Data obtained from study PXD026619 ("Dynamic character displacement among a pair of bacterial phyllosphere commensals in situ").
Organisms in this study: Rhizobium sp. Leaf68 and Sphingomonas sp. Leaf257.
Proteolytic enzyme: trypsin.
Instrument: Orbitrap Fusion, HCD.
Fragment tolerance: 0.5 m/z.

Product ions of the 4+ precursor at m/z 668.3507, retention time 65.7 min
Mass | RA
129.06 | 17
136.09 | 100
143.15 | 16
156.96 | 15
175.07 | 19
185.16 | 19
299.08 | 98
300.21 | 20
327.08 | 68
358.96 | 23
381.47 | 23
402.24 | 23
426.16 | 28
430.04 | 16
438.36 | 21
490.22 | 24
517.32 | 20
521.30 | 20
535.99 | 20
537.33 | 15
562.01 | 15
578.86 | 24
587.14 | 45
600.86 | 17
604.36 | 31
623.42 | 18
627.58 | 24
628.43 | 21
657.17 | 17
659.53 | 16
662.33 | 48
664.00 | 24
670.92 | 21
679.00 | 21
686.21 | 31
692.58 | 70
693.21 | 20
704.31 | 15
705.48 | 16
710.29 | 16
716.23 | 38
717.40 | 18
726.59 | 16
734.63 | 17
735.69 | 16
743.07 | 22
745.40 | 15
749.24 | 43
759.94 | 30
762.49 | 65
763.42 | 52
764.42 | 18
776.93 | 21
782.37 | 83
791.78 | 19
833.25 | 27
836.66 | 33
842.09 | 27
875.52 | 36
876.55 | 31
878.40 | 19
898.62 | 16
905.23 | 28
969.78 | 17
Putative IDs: {"YYVVAHEFGHHIQTLLGTSDKVR": "confident"}
PTMs: none
Formula: C122H184N34O34
Calculated mass: 2669.3714 Da
Mass error: +0.9 ppm
Explained intensity: 54%
Bond coverage: 18 of 22
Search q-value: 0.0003
From protein: Neutral zinc metallopeptidase (N4G62_07680, A0ABU5LQB0)
Residues: 181-203
Measured neutral mass: 2669.374 Da
Residues the ladder does not order: F8-H10, I12-Q13, K21-V22
Interpreted peaks:
- immonium Y, 136.09
- y1+, 175.07
- a2+, 299.08
- b2+, 327.08
- y3+, 402.24
- b3+, 426.16
- y13+++, 490.22
- y4+, 517.32
- y5+, 604.36
- parent-H2O++++, 664.00
- b11++, 670.92
- y18+++, 692.58
- y6+, 705.48
- y19+++, 716.23
- y13++, 734.63
- y7-NH3+, 745.40
- y20+++, 749.24
- y7+, 762.49
- y21+++ or b13-H2O++, 782.37
- b13++, 791.78
- y22+++, 836.66
- b14++, 842.09
- y8+, 875.52
- b15++, 898.62
- y16++, 905.23
- y17++, 969.78